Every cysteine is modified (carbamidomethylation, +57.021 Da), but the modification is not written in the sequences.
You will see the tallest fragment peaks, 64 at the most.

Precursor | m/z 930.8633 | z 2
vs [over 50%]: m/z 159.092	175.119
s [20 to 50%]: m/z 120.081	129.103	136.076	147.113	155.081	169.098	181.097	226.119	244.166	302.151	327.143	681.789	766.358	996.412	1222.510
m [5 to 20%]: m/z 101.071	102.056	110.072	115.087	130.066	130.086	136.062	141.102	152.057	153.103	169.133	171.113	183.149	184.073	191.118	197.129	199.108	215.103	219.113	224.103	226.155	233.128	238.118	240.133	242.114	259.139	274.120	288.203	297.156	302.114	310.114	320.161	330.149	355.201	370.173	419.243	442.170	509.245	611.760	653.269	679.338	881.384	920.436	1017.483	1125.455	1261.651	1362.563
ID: VDWGT(+79.97)PEDDSMEMLR
Conf.: confident
Formula: C74H114N19O31PS2
Calculated monoisotopic mass: 1859.7107 Da
Explained intensity: 32%
Bonds covered: 9 of 14
Stretches of unproven order: V1-D2, W3-T5, S10-E12
Annotation:
Imm-E	102.06
Imm-W	159.09
y1+	175.12
b2+	215.10
y2+	288.20
y3+	419.24
y10++	611.76
y12-H3PO4++	681.79
y6+	766.36
y7+	881.38
y8+	996.41
y9+	1125.46
y10+	1222.51
y12-H3PO4+	1362.56

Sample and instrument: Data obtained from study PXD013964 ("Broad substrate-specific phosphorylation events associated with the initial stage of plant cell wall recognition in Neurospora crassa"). Sample from Neurospora crassa. The instrument in this experiment was Q Exactive.